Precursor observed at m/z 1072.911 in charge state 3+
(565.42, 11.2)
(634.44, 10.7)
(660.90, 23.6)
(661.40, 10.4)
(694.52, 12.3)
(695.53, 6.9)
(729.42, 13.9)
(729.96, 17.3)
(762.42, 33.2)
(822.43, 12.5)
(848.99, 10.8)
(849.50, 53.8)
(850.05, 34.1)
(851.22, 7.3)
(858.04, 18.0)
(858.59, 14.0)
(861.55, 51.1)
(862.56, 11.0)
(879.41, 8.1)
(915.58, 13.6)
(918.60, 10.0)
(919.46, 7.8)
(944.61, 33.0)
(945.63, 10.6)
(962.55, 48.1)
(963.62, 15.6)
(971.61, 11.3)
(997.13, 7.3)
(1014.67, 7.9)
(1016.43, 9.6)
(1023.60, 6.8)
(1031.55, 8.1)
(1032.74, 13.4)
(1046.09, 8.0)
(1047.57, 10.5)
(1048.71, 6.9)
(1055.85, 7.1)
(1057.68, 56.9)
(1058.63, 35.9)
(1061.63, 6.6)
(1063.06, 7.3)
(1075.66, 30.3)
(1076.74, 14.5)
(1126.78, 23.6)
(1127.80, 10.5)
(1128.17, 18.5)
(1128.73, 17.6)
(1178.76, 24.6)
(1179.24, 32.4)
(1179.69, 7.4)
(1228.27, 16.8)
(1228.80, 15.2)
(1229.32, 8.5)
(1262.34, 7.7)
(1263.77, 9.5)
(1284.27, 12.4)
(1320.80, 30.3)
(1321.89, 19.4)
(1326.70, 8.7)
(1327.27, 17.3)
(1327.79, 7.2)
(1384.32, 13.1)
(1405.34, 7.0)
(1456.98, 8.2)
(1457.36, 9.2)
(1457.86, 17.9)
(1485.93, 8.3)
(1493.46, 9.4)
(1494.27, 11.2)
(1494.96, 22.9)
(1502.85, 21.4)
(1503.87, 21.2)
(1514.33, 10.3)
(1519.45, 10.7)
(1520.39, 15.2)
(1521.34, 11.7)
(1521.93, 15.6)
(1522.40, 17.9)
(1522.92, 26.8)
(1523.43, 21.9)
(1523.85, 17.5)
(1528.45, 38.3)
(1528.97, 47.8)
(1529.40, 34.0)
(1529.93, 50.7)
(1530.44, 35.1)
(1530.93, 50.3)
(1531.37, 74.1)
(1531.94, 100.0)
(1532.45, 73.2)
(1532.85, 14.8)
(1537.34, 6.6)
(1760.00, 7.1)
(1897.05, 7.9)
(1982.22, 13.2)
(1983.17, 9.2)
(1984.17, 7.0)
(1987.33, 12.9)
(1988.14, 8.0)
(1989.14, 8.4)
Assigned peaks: y2 +NK(+304.21) 565.42, y4 +K(+304.21)E 1126.78, y5 +H 1263.77, y6 +G 1320.80, y6++ 660.90, y7 +H 1457.86, y7++ 729.42, y9++ +QE 858.04, y10++ +D 915.58, y14++ 1128.17, y15++ +T 1178.76, y16++ +V 1228.27, b3 +(+304.21)-SQN 634.44, b4 +Q 762.42, b5 +V 861.55, b6 +T 962.55, b7 +I 1075.66, b11 1502.85, b13 +QE 1760.00, b14 +H 1897.05, b16++ +GH 1046.09, b17++ +K(+304.21) 1262.34, b18++ +E 1326.70, b6-H2O 944.61, b7-H2O 1057.68, y3 or b10++ 694.52, b5 M+1 862.56, b6-H2O M+1 945.63, b6 M+1 963.62, b7-H2O M+1 1058.63, b7 M+1 1076.74, y4 M+1 1127.80, y6 M+1 1321.89, b11 M+1 1503.87
Candidates:
- (+304.21)-SQNQVTIPSQDQEHGHK(+304.21)ENK(+304.21)	0.99
Mods: a TMTpro tag on the N-terminus, a TMTpro tag on K17 and a TMTpro tag on K20 | Chemical formula: C118[13C]21H225N35[15N]6O45 | Theoretical neutral mass: 3215.7105 Da | Bond coverage: 13 of 19 | Measured neutral mass: 3215.711 Da | Order taken from the database: S1-N3, P8-Q10, Q12-E13, N19-K20

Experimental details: The sample analysed here came from Macaca mulatta. Recorded for this sample: run type: fraction series; material: seminal fluid; mixed conditions: pre-THC, moderate THC, heavy THC and post-discontinuation samples plus pooled reference. Proteins were digested with trypsin. Measured on Orbitrap Fusion. The fragment scans are low resolution (about ±0.5 m/z).